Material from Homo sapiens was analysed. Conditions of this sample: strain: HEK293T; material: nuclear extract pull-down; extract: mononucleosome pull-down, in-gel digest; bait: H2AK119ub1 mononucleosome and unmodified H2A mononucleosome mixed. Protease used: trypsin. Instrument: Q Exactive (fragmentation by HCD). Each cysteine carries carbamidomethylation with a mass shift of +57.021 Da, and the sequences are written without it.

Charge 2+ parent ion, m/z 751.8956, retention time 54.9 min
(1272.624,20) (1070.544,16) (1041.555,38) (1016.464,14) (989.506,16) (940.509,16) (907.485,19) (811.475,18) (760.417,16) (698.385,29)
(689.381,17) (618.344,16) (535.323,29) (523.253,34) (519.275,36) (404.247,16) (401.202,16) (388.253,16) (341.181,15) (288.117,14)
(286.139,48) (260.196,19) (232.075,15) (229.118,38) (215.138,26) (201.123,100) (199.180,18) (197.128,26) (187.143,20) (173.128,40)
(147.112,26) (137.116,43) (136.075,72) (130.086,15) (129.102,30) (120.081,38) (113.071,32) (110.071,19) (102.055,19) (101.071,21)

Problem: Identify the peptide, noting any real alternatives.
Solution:
1. LTADINWAVN(deam)GISK - secure

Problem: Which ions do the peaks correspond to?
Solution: 129.102: y1-H2O, 130.086: y1-NH3, 147.112: y1, 187.143: a2, 197.128: b2-H2O, 215.138: b2, 286.139: int AVN(deam), 288.117: int TAD, 401.202: b4, 404.247: y4, 519.275: y5, 618.344: y6, 689.381: y7, 989.506: y9

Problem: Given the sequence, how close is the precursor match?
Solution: Against the calculated m/z of 751.8961, the error is -0.7 ppm.

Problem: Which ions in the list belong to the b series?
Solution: b2 and b4.

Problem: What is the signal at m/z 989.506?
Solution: At m/z 989.506 the ion is y9, which denotes the last 9 residues (NWAVNGISK), charge 1+.